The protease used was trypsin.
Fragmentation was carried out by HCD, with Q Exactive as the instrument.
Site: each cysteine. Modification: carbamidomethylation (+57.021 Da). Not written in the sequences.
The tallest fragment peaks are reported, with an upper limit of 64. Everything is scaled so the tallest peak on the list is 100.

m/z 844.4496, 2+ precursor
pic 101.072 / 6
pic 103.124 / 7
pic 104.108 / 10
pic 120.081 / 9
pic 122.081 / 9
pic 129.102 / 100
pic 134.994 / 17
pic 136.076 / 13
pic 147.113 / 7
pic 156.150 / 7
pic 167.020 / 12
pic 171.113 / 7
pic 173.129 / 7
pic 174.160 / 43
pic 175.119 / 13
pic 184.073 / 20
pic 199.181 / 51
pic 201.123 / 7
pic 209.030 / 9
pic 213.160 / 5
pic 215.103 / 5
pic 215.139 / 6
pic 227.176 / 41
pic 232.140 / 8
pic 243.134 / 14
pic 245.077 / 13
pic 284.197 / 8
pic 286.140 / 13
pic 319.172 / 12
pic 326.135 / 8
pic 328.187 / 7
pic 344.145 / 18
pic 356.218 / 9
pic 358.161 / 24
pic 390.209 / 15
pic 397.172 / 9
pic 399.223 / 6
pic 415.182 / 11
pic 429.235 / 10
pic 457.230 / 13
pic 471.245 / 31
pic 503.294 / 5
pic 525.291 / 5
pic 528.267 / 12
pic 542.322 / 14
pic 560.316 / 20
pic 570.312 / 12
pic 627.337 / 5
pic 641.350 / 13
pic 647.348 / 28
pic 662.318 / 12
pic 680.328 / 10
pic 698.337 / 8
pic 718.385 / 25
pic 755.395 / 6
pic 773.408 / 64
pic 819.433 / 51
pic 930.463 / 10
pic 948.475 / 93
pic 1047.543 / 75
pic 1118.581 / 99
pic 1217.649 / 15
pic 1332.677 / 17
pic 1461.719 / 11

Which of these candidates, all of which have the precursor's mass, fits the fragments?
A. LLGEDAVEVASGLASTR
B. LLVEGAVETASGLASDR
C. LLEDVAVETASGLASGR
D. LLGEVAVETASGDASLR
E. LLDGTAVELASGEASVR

It's C: LLEDVAVETASGLASGR. b and y ions matched: 5 for A, 3 for B, 20 for C, 4 for D and 4 for E.

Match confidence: almost certain, 99%
Peak assignments: 175.12 y1, 232.14 y2, 319.17 y3, 390.21 y4, 503.29 y5, 560.32 y6, 647.35 y7, 718.39 y8, 819.43 y9, 948.48 y10, 1047.54 y11, 1118.58 y12, 1217.65 y13, 1332.68 y14, 1461.72 y15, 227.18 b2, 356.22 b3, 471.25 b4, 570.31 b5, 641.35 b6, 930.46 y10-H2O, 199.18 a2, 542.32 a5, 171.11 VA internal, 215.10 DV internal, 215.14 LE-CO internal, 243.13 LE internal, 245.08 ED internal, 286.14 DVA internal, 326.14 EDV-H2O internal, 344.15 EDV internal, 358.16 LED internal, 399.22 VAVE internal, 415.18 EDVA internal, 457.23 LEDV internal